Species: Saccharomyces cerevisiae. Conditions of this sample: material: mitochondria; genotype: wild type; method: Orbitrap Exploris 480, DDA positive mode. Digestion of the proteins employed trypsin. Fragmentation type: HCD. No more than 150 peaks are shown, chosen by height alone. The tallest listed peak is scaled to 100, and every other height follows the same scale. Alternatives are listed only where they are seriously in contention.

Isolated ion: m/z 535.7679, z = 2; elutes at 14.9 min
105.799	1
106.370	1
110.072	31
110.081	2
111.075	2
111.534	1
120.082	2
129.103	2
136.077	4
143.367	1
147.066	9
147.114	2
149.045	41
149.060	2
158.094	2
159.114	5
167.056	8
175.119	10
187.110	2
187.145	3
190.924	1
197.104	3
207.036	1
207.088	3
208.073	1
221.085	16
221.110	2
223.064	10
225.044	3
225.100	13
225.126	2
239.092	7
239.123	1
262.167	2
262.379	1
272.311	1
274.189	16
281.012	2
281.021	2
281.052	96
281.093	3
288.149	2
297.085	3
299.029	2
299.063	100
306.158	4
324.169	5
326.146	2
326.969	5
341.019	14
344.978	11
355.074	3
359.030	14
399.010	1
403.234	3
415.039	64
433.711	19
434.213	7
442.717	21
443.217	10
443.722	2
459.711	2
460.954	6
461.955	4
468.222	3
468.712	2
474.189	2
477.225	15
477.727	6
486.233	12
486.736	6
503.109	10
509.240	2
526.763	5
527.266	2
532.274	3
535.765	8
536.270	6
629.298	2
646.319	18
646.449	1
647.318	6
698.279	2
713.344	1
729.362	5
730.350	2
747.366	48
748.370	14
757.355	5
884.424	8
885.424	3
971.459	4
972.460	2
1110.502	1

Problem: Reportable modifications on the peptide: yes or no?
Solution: No, there is none to report.

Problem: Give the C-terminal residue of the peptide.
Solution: Arginine, written R.

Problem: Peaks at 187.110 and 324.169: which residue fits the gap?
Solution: The peaks are 137.059 apart, matching histidine (H) with residue mass 137.059.

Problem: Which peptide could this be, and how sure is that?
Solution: VSHTNEEVR (confidence 99%)

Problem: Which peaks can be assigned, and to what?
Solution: 110.072 -> immonium H | 111.075 -> immonium H 13C | 158.094 -> y1-NH3 | 159.114 -> a2 | 175.119 -> y1 | 187.110 -> b2 | 274.189 -> y2 | 306.158 -> b3-H2O | 324.169 -> b3 | 326.146 -> int. SHT | 403.234 -> y3 | 433.711 -> y7-H2O 2+ | 434.213 -> y7-H2O 2+ 13C | 442.717 -> y7 2+ | 443.217 -> y7 2+ 13C | 443.722 -> y7 2+ 13C2 | 474.189 -> int. TNEE | 477.225 -> y8-H2O 2+ | 477.727 -> y8-H2O 2+ 13C | 486.233 -> y8 2+ | 486.736 -> y8 2+ 13C | 526.763 -> precursor-H2O 2+ | 527.266 -> precursor-H2O 2+ 13C | 532.274 -> y4 | 535.765 -> precursor 2+ | 536.270 -> precursor 2+ 13C | 629.298 -> y5-NH3 | 646.319 -> y5 | 647.318 -> y5 13C | 729.362 -> y6-H2O | 747.366 -> y6 | 748.370 -> y6 13C | 884.424 -> y7 | 885.424 -> y7 13C | 971.459 -> y8 | 972.460 -> y8 13C

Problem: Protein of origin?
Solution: Cytochrome c1, heme protein, mitochondrial (CYT1, P07143), residues 118 to 126.

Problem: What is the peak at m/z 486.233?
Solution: The ion observed at m/z 486.233 is y8 2+. It represents the last 8 residues (SHTNEEVR), charge 2+.